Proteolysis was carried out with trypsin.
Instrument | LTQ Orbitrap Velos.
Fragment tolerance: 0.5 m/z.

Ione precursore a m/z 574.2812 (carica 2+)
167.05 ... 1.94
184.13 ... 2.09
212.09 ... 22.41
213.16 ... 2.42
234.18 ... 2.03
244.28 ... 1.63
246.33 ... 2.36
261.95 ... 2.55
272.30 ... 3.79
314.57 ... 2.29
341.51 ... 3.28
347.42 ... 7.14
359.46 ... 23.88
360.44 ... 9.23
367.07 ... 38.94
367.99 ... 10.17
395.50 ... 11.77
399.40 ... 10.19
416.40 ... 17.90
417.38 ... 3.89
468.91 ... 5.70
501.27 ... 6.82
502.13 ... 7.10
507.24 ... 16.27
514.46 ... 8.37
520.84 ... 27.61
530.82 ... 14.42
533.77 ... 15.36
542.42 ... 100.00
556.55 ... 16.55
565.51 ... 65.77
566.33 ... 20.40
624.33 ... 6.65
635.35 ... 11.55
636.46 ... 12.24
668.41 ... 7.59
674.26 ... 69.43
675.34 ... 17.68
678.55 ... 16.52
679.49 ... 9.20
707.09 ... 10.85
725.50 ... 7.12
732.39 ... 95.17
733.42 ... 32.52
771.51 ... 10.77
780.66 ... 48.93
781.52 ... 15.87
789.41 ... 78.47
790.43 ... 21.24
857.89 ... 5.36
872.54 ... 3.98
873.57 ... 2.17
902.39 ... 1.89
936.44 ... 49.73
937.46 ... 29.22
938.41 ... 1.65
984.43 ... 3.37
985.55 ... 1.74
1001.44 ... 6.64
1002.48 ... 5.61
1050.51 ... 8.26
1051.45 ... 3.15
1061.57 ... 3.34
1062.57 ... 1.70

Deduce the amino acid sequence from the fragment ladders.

Given a precursor m/z of 574.2812 and a charge of 2+, the neutral mass equals 1146.548 Da.

y-ion ladder, read starting at the C-terminus, from H2O plus a proton (19.018):
y2 246.33: +227.31 = maybe A + R, or K/Q + V, or L/I + N; order not shown
y4 507.24: +260.91 = maybe F + N, or M(+15.99) + N; order not shown
y 635.35: +128.11 = maybe K/Q, or A + G; order not shown
y 732.39: +97.04 = P
y 789.41: +57.02 = G
y 936.44: +147.03 = F
y 1050.51: +114.07 = N
Whole peptide (MH+) minus the last y ion: 97.05 = P

b ions, from the N-terminus, starting at a proton (1.007):
b2 212.09: +211.08 = maybe N + P; order not shown
b4 416.40: +204.31 = maybe C + T, or F + G, or G + M(+15.99); order not shown
b 902.39: +485.99 = an open gap
b 1001.44: +99.05 = V
Mass difference, last b ion to MH+ minus H2O: 128.10 = K/Q

The steps fix PNFGP(128.11 Da)(260.91 Da)V(K/Q), where a mass stands for residues that they leave open.

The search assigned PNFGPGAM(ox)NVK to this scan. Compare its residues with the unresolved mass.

- GA: calculated 128.059, observed 128.11
- M(ox)N: calculated 261.078, observed 260.91
The whole peptide comes to 1146.549 Da, against 1146.548 measured.

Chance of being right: 99%
Interpreted peaks: 246.33 y2, 507.24 y4, 635.35 y6, 732.39 y7, 367.07 y7(2+), 789.41 y8, 395.50 y8(2+), 936.44 y9, 468.91 y9(2+), 1050.51 y10, 212.09 b2, 416.40 b4, 902.39 b9, 1001.44 b10, 624.33 b7-NH3, 984.43 b10-NH3, 184.13 a2, 565.51 prec-H2O(2+), 417.38 b4 M+1, 733.42 y7 M+1, 790.43 y8 M+1, 937.46 y9 M+1, 985.55 b10-NH3 M+1, 1051.45 y10 M+1